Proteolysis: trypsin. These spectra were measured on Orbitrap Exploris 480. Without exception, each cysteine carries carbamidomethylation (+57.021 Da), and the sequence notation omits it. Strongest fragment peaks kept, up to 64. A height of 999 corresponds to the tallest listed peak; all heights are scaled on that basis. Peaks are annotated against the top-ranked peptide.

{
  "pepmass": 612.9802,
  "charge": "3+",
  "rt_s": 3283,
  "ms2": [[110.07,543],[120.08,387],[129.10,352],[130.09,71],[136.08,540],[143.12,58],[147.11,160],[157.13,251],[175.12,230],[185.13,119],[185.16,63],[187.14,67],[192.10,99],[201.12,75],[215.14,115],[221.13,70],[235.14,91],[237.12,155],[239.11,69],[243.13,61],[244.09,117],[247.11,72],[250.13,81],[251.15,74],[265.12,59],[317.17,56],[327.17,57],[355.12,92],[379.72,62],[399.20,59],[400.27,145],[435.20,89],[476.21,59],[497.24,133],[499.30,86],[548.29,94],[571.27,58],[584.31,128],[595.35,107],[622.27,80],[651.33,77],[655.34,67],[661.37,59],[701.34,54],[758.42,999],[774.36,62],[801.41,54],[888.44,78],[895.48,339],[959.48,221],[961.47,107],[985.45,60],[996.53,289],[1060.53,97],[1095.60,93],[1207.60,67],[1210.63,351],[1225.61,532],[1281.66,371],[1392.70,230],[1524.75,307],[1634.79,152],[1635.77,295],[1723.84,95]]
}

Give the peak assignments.
758.42: y6+; 110.07: imm. H; 1281.66: y11+; 1210.63: y10+; 895.48: y7+; 1524.75: y13+; 1635.77: y14-NH3+; 996.53: y8+; 157.13: a2+; 1392.70: y12-NH3+; 175.12: y1+; 1634.79: y14-H2O+; 584.31: int PLLME; 185.13: b2+; 244.09: int QD; 1723.84: y15+; 548.29: y4+; 1095.60: y9+; 435.20: y3+; 201.12: int VT; 239.11: int TH; 379.72: y6++; 661.37: y5+

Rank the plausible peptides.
{"LAQDQADVTHPLLMER": 0.99}